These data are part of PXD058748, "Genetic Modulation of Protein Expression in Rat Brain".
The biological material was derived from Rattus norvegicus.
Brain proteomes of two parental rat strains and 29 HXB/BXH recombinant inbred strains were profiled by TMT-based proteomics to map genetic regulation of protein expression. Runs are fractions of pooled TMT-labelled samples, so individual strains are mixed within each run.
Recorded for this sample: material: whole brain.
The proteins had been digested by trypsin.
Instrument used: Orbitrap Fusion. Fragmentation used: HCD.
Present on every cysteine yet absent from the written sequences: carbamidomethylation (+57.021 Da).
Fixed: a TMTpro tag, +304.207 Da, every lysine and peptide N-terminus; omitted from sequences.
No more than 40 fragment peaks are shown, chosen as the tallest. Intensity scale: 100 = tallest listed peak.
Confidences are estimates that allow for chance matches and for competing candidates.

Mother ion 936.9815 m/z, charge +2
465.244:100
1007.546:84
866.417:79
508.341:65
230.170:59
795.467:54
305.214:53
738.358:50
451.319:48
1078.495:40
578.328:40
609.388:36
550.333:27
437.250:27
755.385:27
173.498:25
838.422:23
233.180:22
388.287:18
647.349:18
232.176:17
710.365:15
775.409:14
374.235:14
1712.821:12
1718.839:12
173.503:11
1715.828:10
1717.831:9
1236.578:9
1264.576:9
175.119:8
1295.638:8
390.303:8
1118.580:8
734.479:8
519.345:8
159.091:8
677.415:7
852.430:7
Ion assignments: 451.319 [y(1) +K] | 508.341 [y(2) +G] | 609.388 [y(3) +T] | 795.467 [y(4) +W] | 1007.546 [y(6) +PD] | 1295.638 [y(8) +CQ] | 465.244 [b(1) +C] | 578.328 [b(2) +I] | 738.358 [b(3) +C] | 866.417 [b(4) +Q] | 1078.495 [b(6) +PD] | 1264.576 [b(7) +W] | 1118.580 [y(7)-17] | 437.250 [a(1)] | 550.333 [a(2)] | 710.365 [a(3)] | 838.422 [a(4)] | 1236.578 [a(7)] | 159.091 [imm. W] | 305.214 [cleaved tag]
Top hit: CICQPDWTGK
Confidence: 99%
Modifications: only the fixed ones | Precursor mass error: -1.9 ppm | Backbone bonds with an ion: 8 of 9 | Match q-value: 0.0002 | From protein: ADAM metallopeptidase domain 11 (Adam11, D4A6U1) | Protein's organism: Rattus norvegicus | Neutral mass: 1871.948 Da | Order not fixed by the main ion series: P5-D6